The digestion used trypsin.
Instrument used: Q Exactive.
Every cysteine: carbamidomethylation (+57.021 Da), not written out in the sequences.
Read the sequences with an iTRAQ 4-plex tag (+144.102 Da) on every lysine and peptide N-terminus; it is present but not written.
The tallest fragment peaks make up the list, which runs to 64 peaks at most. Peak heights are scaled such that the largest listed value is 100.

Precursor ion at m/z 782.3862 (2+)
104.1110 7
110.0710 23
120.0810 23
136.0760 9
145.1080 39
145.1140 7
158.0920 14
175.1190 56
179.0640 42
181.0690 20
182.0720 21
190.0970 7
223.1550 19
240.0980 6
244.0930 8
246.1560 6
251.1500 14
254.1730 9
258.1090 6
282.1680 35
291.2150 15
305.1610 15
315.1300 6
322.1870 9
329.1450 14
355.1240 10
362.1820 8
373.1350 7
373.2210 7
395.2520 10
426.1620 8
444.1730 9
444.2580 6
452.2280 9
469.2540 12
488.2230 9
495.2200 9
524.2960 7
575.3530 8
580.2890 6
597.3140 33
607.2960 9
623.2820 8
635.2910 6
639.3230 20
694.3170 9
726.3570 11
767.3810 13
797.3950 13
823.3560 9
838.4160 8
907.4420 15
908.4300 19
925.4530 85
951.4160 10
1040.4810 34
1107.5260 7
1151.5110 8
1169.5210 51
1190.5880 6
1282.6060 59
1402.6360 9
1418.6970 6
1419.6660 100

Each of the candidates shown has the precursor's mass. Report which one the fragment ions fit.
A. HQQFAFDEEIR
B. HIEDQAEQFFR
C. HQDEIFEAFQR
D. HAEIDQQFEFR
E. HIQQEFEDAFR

B: HIEDQAEQFFR. In terms of matched b and y ions, the counts are 4 for A, 16 for B, 5 for C, 6 for D and 6 for E.

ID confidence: 0.99
Peak assignments: 175.1190 (y1), 322.1870 (y2), 469.2540 (y3), 597.3140 (y4), 726.3570 (y5), 797.3950 (y6), 925.4530 (y7), 1040.4810 (y8), 1169.5210 (y9), 1282.6060 (y10), 282.1680 (b1), 395.2520 (b2), 524.2960 (b3), 639.3230 (b4), 767.3810 (b5), 838.4160 (b6), 158.0920 (y1-17), 305.1610 (y2-17), 452.2280 (y3-17), 580.2890 (y4-17), 907.4420 (y7-18), 908.4300 (y7-17), 1151.5110 (y9-18), 254.1730 (a1), 240.0980 (int(EQ-18)), 244.0930 (int(DQ)), 258.1090 (int(EQ)), 315.1300 (int(DQA)), 329.1450 (int(QAE)), 355.1240 (int(EDQ-18)), 373.1350 (int(EDQ)), 444.1730 (int(EDQA)), 110.0710 (imm H), 120.0810 (imm F), 145.1080 (tag ion)